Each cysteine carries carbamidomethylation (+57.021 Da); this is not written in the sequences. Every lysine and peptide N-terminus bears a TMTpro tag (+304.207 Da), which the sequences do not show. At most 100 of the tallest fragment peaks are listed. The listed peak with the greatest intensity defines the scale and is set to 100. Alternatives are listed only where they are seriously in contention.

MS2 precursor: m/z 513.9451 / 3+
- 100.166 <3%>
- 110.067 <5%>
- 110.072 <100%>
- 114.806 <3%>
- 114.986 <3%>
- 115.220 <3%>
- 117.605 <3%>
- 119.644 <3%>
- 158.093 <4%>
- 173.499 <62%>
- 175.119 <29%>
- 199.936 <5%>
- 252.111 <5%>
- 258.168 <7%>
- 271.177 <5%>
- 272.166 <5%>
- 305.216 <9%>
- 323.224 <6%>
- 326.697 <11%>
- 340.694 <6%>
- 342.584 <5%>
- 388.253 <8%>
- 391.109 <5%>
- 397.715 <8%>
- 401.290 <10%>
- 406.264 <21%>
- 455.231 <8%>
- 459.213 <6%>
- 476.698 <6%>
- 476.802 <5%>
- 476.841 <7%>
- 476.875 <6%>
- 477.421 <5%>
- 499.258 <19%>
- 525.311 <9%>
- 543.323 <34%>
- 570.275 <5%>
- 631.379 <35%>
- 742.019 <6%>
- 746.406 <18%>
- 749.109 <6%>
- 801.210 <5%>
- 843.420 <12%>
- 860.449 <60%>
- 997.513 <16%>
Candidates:
- THHNDTELIR (confidence 0.99)
Modified residues: only the fixed ones
Chemical formula: C59[13C]7H107N19[15N]2O21
Monoisotopic mass: 1538.8126 Da
Error: +0.6 ppm
Explained intensity: 70%
Bond coverage: 7 of 9
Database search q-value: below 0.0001
Protein: GMP synthase [glutamine-hydrolyzing] (Gmps, Q3THK7)
Location: 390-399
What each peak is:
- 175.12: y1
- 401.29: y3
- 631.38: y5
- 746.41: y6
- 860.45: y7
- 997.51: y8
- 499.26: y8^2+
- 406.26: b1
- 543.32: b2
- 272.17: b2^2+
- 340.69: b3^2+
- 397.72: b4^2+
- 455.23: b5^2+
- 570.28: b7^2+
- 158.09: y1-NH3
- 271.18: y2-NH3
- 843.42: y7-NH3
- 525.31: b2-H2O
- 252.11: int HN
- 459.21: int DTEL
- 110.07: immonium H
- 305.22: intact tag

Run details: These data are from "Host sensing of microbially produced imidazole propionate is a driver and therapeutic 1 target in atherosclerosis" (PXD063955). Biological source: Mus musculus. Cleaved with trypsin. The fragmentation method was HCD, and the measurements were made on Orbitrap Fusion.